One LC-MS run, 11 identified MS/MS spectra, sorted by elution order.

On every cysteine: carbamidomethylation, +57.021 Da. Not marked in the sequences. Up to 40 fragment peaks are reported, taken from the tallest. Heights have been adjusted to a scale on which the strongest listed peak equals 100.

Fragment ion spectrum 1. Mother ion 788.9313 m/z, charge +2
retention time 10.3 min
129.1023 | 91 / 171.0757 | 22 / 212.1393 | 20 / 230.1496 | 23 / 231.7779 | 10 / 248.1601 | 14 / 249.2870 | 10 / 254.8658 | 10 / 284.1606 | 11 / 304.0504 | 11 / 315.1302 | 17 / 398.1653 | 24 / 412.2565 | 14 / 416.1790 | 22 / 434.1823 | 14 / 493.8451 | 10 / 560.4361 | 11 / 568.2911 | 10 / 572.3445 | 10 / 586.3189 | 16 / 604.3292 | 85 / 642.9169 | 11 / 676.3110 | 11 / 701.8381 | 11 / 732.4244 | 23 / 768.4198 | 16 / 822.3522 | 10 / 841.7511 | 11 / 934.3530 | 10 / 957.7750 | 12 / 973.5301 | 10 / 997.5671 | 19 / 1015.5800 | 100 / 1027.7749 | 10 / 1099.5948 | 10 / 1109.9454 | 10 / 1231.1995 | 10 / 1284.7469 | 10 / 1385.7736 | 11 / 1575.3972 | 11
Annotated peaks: y2 248.1601, y6 604.3292, y7 732.4244, y10 1015.5800, y11(2+) 572.3445, b10 973.5301, b12(2+) 586.3189, y1-H2O 129.1023, y2-H2O 230.1496, y10-H2O 997.5671, b2-H2O 171.0757, b4-H2O 315.1302, b5-H2O 416.1790, int. PSV 284.1606, int. KPSV 412.2565
Best candidate: TSSGTKPSVKPTSATK [90%]
Calculated mass: 1575.8468 Da | Error: +0.8 ppm | Measured neutral mass: 1575.848 Da

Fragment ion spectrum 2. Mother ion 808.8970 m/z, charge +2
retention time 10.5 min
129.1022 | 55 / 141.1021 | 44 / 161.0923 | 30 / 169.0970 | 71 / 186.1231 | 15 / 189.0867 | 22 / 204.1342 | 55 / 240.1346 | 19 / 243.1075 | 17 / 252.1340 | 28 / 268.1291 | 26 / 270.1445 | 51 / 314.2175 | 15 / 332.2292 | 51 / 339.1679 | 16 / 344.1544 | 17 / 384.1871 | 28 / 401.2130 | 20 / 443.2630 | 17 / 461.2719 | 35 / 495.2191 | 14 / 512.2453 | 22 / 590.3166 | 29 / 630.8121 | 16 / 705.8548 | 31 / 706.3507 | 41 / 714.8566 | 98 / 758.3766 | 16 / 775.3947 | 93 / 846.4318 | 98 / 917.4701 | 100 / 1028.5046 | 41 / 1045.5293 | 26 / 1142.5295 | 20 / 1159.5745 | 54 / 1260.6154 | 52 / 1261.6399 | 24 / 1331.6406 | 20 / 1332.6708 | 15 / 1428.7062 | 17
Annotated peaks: y2 204.1342, y3 332.2292, y4 461.2719, y5 590.3166, y7 775.3947, y8 846.4318, y9 917.4701, y10 1045.5293, y11 1159.5745, y12 1260.6154, y12(2+) 630.8121, y14 1428.7062, y14(2+) 714.8566, y15(2+) 758.3766, b2 189.0867, y1-H2O 129.1022, y2-H2O 186.1231, y3-H2O 314.2175, y4-H2O 443.2630, y10-NH3 1028.5046, y14-H2O(2+) 705.8548, y14-NH3(2+) 706.3507, b3-H2O 268.1291, b4-H2O 339.1679, a2 161.0923, int. PA-CO 141.1021, int. PA 169.0970, int. NQ 243.1075, int. PAT-H2O 252.1340, int. PAT 270.1445, int. TNQ 344.1544, int. PATN 384.1871, int. PATNQ 512.2453
Best candidate: TSPATNQAAGQEEKGK [99%]
Calculated mass: 1615.7802 Da | Error: -0.5 ppm | Measured neutral mass: 1615.779 Da

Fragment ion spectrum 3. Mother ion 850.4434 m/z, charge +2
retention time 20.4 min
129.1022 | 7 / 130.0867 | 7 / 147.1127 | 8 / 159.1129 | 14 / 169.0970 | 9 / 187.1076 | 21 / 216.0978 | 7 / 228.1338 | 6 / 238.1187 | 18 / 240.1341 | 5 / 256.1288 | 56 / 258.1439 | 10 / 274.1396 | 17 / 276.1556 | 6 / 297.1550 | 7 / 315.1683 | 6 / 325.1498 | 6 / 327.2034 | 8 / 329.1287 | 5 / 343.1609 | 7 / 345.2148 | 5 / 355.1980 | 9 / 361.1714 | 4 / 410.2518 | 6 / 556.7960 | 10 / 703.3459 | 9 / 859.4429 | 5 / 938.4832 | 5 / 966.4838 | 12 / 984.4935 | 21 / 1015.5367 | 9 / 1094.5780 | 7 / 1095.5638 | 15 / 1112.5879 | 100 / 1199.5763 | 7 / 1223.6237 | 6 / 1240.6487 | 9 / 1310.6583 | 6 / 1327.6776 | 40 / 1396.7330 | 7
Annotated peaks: y1 147.1127, y2 276.1556, y6 703.3459, y7 859.4429, y9 1015.5367, y10 1112.5879, y10(2+) 556.7960, y11 1240.6487, y12 1327.6776, b2 187.1076, b3 274.1396, y1-H2O 129.1022, y1-NH3 130.0867, y2-H2O 258.1439, y10-NH3 1095.5638, y11-NH3 1223.6237, y12-NH3 1310.6583, b2-H2O 169.0970, b3-H2O 256.1288, b4-H2O 355.1980, a2 159.1129, int. SQ 216.0978, int. VSQ-H2O 297.1550, int. VSQ 315.1683, int. PAC 329.1287, int. SSVS 361.1714, int. PGVR 410.2518
Best candidate: VSSVSQPGVRPACVEK [99%]
Calculated mass: 1698.8723 Da | Error: -0.0 ppm | Measured neutral mass: 1698.872 Da

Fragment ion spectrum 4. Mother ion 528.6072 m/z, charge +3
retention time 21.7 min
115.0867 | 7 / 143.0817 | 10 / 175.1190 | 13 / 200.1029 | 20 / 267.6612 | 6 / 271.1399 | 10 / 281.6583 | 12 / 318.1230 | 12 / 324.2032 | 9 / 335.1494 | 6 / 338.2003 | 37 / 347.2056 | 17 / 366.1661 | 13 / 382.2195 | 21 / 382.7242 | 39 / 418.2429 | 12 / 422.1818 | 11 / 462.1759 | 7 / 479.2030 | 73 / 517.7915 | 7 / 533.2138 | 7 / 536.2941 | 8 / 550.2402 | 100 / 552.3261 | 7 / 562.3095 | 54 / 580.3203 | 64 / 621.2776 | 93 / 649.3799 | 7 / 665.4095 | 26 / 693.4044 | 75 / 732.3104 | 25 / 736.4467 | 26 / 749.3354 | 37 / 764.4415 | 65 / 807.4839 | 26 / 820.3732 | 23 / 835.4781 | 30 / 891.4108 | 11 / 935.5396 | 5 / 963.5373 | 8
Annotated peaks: y1 175.1190, y2 335.1494, y3 422.1818, y4 479.2030, y5 550.2402, y6 621.2776, y7 749.3354, y8 820.3732, y9 891.4108, b4 382.2195, b6 580.3203, b7 693.4044, b7(2+) 347.2056, b8 764.4415, b8(2+) 382.7242, b9 835.4781, b9(2+) 418.2429, b10 963.5373, b11(2+) 517.7915, y2-NH3 318.1230, y4-NH3 462.1759, y5-NH3 533.2138, y7-NH3 732.3104, y7-H2O(2+) 366.1661, b6-H2O 562.3095, b6-H2O(2+) 281.6583, b7-H2O(2+) 338.2003, a6 552.3261, a7 665.4095, a8 736.4467, a9 807.4839, a10 935.5396, int. AA-CO 115.0867, int. AA 143.0817, int. AQ 200.1029, int. AAQ 271.1399
Best candidate: RGPAPTLAAQAAGSCR [99%]
Calculated mass: 1582.7998 Da | Error: -0.0 ppm | Measured neutral mass: 1582.800 Da

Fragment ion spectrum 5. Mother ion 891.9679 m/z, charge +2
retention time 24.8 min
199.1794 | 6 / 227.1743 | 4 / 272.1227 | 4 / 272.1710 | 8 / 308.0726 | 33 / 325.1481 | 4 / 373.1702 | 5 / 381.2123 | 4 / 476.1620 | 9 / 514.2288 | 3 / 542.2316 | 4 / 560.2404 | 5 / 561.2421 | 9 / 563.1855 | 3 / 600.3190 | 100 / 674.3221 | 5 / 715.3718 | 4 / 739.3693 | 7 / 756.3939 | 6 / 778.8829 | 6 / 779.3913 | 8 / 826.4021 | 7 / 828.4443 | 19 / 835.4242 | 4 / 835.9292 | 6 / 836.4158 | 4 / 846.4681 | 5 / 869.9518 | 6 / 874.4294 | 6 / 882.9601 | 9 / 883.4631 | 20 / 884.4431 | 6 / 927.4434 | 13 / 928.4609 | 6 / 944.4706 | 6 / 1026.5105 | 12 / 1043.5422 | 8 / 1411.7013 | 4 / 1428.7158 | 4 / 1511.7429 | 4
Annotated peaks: y2 272.1710, y6 756.3939, y8 944.4706, y9 1043.5422, y11(2+) 600.3190, y13 1428.7158, y14(2+) 778.8829, y15(2+) 835.4242, b2 227.1743, y6-NH3 739.3693, y7-NH3 826.4021, y8-NH3 927.4434, y9-NH3 1026.5105, a2 199.1794, p-H2O(2+) 882.9601, p-NH3(2+) 883.4631, int. DGV 272.1227, y14(2+)+i 779.3913, y15(2+)+i 835.9292
Best candidate: ILQNDGVVTSPCARPR [99%]
Calculated mass: 1781.9207 Da | Error: +0.3 ppm | Measured neutral mass: 1781.921 Da

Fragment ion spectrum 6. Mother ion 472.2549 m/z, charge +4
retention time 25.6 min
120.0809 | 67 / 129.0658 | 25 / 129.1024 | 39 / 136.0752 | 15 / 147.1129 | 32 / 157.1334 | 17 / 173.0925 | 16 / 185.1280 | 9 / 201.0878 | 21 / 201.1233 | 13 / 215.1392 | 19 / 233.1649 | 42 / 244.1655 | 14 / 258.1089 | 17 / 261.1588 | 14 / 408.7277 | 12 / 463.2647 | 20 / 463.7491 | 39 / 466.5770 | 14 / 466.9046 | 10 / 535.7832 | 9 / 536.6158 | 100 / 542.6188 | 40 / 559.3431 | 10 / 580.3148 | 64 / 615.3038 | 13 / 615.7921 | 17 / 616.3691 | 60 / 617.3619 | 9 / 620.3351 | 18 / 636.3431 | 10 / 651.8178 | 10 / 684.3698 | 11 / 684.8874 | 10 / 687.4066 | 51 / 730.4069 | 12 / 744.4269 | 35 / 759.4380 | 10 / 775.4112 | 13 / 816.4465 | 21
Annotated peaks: y1 147.1129, y11(2+) 620.3351, y14(3+) 542.6188, y15(3+) 580.3148, b2 261.1588, y1-H2O 129.1024, b10-H2O(2+) 615.3038, a2 233.1649, immonium F 120.0809
Best candidate: FLEEKGICNRPQPGLK [90%]
Calculated mass: 1884.9880 Da | Error: +1.3 ppm | Measured neutral mass: 1884.990 Da

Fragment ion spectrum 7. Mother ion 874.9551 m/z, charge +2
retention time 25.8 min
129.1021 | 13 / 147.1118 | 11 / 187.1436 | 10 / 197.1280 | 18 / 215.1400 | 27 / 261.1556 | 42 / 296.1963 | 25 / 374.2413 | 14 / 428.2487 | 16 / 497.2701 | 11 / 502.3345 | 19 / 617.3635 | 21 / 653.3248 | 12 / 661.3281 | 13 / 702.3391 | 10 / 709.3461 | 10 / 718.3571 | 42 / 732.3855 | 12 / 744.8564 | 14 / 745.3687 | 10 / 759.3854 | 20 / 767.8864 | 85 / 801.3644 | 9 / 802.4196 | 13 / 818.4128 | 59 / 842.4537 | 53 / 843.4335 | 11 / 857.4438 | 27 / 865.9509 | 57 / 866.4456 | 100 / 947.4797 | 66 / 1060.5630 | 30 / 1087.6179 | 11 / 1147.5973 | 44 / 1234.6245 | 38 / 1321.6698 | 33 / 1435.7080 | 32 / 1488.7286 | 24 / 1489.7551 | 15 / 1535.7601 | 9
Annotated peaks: y1 147.1118, y2 261.1556, y3 374.2413, y4 502.3345, y5 617.3635, y6 732.3855, y8 947.4797, y9 1060.5630, y10 1147.5973, y11 1234.6245, y12 1321.6698, y12(2+) 661.3281, y13 1435.7080, y13(2+) 718.3571, y14(2+) 767.8864, y15(2+) 818.4128, b2 215.1400, b4 428.2487, b8 802.4196, b14 1488.7286, y1-H2O 129.1021, y7-NH3 843.4335, y13-H2O(2+) 709.3461, y14-NH3(2+) 759.3854, b2-H2O 197.1280, b3-H2O 296.1963, b5-H2O 497.2701, a2 187.1436, p-H2O(2+) 865.9509, p-NH3(2+) 866.4456
Best candidate: ITVNSSSLSQDDKINK [99%]
Calculated mass: 1747.8952 Da | Error: +0.3 ppm | Measured neutral mass: 1747.896 Da

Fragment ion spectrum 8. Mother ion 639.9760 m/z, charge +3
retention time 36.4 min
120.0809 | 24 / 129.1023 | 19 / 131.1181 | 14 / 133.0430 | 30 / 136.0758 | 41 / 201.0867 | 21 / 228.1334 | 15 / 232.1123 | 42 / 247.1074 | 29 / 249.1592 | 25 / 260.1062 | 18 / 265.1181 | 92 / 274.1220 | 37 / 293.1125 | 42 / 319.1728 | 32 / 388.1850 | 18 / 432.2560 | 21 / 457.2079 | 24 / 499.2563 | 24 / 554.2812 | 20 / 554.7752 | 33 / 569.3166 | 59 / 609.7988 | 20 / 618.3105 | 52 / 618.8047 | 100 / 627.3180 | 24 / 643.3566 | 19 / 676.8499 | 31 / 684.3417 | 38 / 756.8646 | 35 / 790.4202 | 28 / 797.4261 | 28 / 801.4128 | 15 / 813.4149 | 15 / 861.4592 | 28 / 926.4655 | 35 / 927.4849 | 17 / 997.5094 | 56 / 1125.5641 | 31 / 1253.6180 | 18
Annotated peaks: y3 319.1728, y4 432.2560, y5 569.3166, y6 684.3417, y7 797.4261, y8 926.4655, y9 997.5094, y9(2+) 499.2563, y10 1125.5641, y11 1253.6180, y11(2+) 627.3180, y12(2+) 676.8499, y13(2+) 756.8646, y14(2+) 813.4149, b2 293.1125, y10-H2O(2+) 554.2812, y10-NH3(2+) 554.7752, y11-H2O(2+) 618.3105, y11-NH3(2+) 618.8047, b3-H2O 388.1850, a2 265.1181, int. AE 201.0867, int. VQ 228.1334, int. CV-CO 232.1123, int. CV 260.1062, int. LC 274.1220, immonium C(cam) 133.0430, immonium Y 136.0758
Best candidate: EYLCVQQAELDHLSGR [99%]
Calculated mass: 1916.9051 Da | Error: +0.6 ppm | Measured neutral mass: 1916.906 Da

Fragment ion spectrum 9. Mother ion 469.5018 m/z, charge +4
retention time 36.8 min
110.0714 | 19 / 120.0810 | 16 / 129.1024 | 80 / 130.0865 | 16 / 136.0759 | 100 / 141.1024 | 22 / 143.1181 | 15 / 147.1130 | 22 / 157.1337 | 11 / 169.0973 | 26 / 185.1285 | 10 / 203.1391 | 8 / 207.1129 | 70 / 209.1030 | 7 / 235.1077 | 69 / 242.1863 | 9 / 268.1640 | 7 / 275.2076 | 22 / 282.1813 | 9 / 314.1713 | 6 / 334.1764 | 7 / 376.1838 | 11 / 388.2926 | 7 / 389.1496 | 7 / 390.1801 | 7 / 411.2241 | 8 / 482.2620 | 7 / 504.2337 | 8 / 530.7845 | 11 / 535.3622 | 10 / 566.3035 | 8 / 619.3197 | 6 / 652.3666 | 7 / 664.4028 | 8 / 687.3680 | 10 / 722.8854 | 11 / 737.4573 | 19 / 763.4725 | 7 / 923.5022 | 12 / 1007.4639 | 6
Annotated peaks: y1 147.1130, y2 275.2076, y3 388.2926, y4 535.3622, y5 664.4028, y6 763.4725, y7 923.5022, y8(2+) 530.7845, y9(2+) 566.3035, y11(2+) 687.3680, y12(2+) 722.8854, y12(3+) 482.2620, b2 235.1077, b3 334.1764, y1-H2O 129.1024, y1-NH3 130.0865, a2 207.1129, int. PA-CO 141.1024, int. AL-CO 157.1337, int. PA 169.0973, int. AL 185.1285, int. AH 209.1030, int. LK 242.1863, int. AVP 268.1640, int. PAL 282.1813, int. ALE 314.1713, int. CVE 389.1496, int. PALE 411.2241, int. PALEAH 619.3197, immonium H 110.0714, immonium F 120.0810, immonium Y 136.0759
Best candidate: YAVPALEAHCVEFLKK [99%]
Calculated mass: 1873.9760 Da | Error: +1.1 ppm | Measured neutral mass: 1873.978 Da

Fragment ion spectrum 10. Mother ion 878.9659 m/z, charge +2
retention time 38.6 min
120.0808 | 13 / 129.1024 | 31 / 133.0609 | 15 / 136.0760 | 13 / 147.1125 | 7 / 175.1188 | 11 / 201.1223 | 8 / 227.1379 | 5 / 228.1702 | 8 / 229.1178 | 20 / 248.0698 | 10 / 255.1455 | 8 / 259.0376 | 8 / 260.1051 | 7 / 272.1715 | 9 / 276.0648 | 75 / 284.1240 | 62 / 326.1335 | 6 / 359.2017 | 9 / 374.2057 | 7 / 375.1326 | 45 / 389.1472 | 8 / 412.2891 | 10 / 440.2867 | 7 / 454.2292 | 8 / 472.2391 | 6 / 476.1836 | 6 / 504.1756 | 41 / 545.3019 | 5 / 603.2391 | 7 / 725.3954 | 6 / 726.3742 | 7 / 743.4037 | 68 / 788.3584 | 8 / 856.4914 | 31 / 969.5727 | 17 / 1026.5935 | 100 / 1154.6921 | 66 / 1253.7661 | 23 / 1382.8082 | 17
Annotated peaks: y1 175.1188, y2 272.1715, y3 359.2017, y5 545.3019, y7 743.4037, y8 856.4914, y9 969.5727, y10 1026.5935, y11 1154.6921, y12 1253.7661, y13 1382.8082, b2 276.0648, b3 375.1326, b4 504.1756, b5 603.2391, b7 788.3584, y2-NH3 255.1455, y7-H2O 725.3954, y7-NH3 726.3742, a2 248.0698, a4 476.1836, int. VE-CO 201.1223, int. VK 228.1702, int. VE 229.1178, int. CV 260.1051, int. CVE 389.1472, int. KGLL 412.2891, int. PTSVS 472.2391
Best candidate: DCVEVKGLLPTSVSPR [99%]
Calculated mass: 1755.9189 Da | Error: -1.0 ppm | Measured neutral mass: 1755.917 Da

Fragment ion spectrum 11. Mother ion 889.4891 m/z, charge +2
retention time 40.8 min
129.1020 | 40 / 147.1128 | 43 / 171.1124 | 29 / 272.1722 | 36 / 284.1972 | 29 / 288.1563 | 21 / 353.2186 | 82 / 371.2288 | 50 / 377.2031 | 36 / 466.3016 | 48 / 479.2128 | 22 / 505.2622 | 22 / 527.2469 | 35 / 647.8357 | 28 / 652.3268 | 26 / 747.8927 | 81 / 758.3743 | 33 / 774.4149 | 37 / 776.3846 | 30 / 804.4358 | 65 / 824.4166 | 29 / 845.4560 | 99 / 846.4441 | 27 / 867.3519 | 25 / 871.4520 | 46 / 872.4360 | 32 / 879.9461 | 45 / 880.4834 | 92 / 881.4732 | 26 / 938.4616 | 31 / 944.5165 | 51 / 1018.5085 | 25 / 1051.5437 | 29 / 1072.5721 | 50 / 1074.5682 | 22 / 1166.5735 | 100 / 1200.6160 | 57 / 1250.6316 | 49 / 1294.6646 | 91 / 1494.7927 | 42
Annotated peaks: y1 147.1128, y3 377.2031, y4 505.2622, y5 652.3268, y7 824.4166, y8 938.4616, y9 1051.5437, y10 1166.5735, y11 1294.6646, y11(2+) 647.8357, y13 1494.7927, y13(2+) 747.8927, y14(2+) 804.4358, b2 171.1124, b3 284.1972, b4 371.2288, y1-H2O 129.1020, y15-NH3(2+) 845.4560, b4-H2O 353.2186, b5-H2O 466.3016, p-H2O(2+) 880.4834
Best candidate: AVISIKDLNATFQTEK [99%]
Calculated mass: 1776.9622 Da | Error: +0.8 ppm | Measured neutral mass: 1776.964 Da

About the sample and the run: The sample: run type: standard. Spectra were acquired by HCD fragmentation. No biological sample was used; the peptides were synthesised.